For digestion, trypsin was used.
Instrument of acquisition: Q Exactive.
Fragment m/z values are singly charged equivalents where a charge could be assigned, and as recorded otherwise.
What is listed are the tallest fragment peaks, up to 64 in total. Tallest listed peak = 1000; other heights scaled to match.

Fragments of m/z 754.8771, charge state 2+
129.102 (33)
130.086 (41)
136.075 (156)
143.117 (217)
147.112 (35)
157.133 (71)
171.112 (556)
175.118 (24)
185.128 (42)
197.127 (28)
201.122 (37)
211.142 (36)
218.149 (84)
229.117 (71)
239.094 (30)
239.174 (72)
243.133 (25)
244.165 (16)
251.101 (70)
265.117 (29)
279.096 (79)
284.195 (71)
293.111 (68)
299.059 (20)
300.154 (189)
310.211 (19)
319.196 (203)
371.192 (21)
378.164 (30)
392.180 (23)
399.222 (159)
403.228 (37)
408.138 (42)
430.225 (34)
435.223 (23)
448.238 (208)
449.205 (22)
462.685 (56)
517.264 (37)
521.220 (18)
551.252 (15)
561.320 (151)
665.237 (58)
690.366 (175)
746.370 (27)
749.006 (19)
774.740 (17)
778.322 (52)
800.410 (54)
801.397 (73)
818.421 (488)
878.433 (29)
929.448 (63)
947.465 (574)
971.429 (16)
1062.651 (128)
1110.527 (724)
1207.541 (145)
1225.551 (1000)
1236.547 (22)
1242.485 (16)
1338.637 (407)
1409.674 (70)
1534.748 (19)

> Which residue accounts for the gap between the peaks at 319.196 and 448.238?
It works out to 129.042, which fits glutamate (E) (residue mass 129.043).

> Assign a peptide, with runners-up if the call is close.
* VALDYEQELETAK 99%

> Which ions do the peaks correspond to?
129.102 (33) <y1-H2O>
130.086 (41) <y1-NH3>
136.075 (156) <imm(Y)>
143.117 (217) <a2>
147.112 (35) <y1>
157.133 (71) <AL-CO internal>
171.112 (556) <b2>
175.118 (24) <unknown>
185.128 (42) <AL internal>
197.127 (28) <unknown>
201.122 (37) <y2-NH3>
211.142 (36) <unknown>
218.149 (84) <y2>
229.117 (71) <LD internal>
239.094 (30) <unknown>
239.174 (72) <unknown>
243.133 (25) <EL internal>
244.165 (16) <unknown>
251.101 (70) <DY-CO internal>
265.117 (29) <YE-CO internal>
279.096 (79) <DY internal>
284.195 (71) <b3>
293.111 (68) <YE internal>
299.059 (20) <unknown>
300.154 (189) <ALD internal>
310.211 (19) <unknown>
319.196 (203) <y3>
371.192 (21) <QEL internal>
378.164 (30) <unknown>
392.180 (23) <LDY internal>
399.222 (159) <b4>
403.228 (37) <unknown>
408.138 (42) <DYE internal>
430.225 (34) <y4-H2O>
435.223 (23) <unknown>
448.238 (208) <y4>
449.205 (22) <unknown>
462.685 (56) <unknown>
517.264 (37) <unknown>
521.220 (18) <LDYE internal>
551.252 (15) <unknown>
561.320 (151) <y5>
665.237 (58) <unknown>
690.366 (175) <y6>
746.370 (27) <unknown>
749.006 (19) <unknown>
774.740 (17) <unknown>
778.322 (52) <unknown>
800.410 (54) <y7-H2O>
801.397 (73) <y7-NH3>
818.421 (488) <y7>
878.433 (29) <unknown>
929.448 (63) <y8-H2O>
947.465 (574) <y8>
971.429 (16) <unknown>
1062.651 (128) <unknown>
1110.527 (724) <y9>
1207.541 (145) <y10-H2O>
1225.551 (1000) <y10>
1236.547 (22) <unknown>
1242.485 (16) <unknown>
1338.637 (407) <y11>
1409.674 (70) <y12>
1534.748 (19) <unknown>

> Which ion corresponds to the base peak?
The signal at m/z 1225.551 is annotated y10: the last 10 residues (DYEQELETAK), charge 1+.